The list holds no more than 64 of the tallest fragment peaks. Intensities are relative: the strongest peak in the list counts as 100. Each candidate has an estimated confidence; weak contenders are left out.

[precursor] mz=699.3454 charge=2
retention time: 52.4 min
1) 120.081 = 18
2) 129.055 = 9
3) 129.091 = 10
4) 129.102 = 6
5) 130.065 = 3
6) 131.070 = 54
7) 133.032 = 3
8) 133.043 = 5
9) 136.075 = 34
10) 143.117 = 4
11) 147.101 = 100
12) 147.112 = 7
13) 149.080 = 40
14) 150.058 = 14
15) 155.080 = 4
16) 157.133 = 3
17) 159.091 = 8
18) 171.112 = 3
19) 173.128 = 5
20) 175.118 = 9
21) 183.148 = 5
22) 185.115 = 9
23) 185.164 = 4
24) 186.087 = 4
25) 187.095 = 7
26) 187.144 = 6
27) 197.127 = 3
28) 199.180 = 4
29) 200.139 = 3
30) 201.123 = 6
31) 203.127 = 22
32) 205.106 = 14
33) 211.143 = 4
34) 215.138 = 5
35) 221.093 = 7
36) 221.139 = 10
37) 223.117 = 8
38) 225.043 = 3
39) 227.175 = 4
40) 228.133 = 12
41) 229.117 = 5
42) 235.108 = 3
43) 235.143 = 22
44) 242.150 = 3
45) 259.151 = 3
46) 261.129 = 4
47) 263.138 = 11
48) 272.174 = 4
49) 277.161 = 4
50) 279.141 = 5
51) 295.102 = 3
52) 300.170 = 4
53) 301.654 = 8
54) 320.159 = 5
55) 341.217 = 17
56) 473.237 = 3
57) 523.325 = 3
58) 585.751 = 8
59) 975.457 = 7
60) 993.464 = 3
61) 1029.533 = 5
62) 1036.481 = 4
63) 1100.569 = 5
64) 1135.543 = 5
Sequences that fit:
* YVVGMFDLYYK (confidence 90%)
PTMs: none; Monoisotopic mass: 1396.6737 Da; Precursor error: +1.8 ppm; Protein's organism: Mus musculus
Marked peaks: 120.081: Imm-F, 129.102: y1-H2O, 136.075: Imm-Y, 147.112: y1, 235.143: a2, 263.138: b2, 473.237: y3, 1036.481: y8, 1135.543: y9

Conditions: The analysed material came from Mus musculus. Sample details: material: prostate tissue small extracellular vesicles; extract: ultracentrifugation with iodixanol density cushion. Proteolysis was carried out with trypsin. The measurements used Q Exactive HF as the mass spectrometer and HCD for fragmentation.